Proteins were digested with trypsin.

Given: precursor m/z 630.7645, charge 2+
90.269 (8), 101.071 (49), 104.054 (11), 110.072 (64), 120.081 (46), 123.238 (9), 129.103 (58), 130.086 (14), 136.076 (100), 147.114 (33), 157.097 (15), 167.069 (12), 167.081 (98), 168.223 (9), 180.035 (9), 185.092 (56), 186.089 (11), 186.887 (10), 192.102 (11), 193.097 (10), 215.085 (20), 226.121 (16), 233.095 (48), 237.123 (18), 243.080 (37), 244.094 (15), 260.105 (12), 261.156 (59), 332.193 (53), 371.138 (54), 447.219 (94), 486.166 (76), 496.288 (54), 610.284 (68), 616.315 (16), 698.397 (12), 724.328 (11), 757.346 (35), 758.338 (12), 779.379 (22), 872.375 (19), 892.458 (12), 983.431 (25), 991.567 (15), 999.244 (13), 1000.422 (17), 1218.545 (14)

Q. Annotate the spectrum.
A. [(147.114, "y1 +K"), (261.156, "y2 +N"), (332.193, "y3 +A"), (447.219, "y4 +D"), (610.284, "y5 +Y"), (757.346, "y6 +F"), (872.375, "y7 +D"), (1000.422, "y8 +Q"), (129.103, "y1-H2O"), (130.086, "y1-NH3"), (243.080, "b2-H2O"), (371.138, "b3-H2O"), (486.166, "b4-H2O"), (233.095, "a2"), (186.089, "int(AN)"), (244.094, "int(QD)"), (260.105, "int(MQ)"), (101.071, "imm Q"), (104.054, "imm M"), (120.081, "imm F"), (136.076, "imm Y")]

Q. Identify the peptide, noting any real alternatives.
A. {"EMQDFYDANK": "near certain"}

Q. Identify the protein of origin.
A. Peptidylprolyl isomerase (BIZ48_00270, A0A1Q9JAW6, Helicobacter pylori), residues 139 to 148.

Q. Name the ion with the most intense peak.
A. Identity of m/z 136.076: imm Y - the immonium ion of tyrosine.

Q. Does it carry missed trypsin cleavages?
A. None.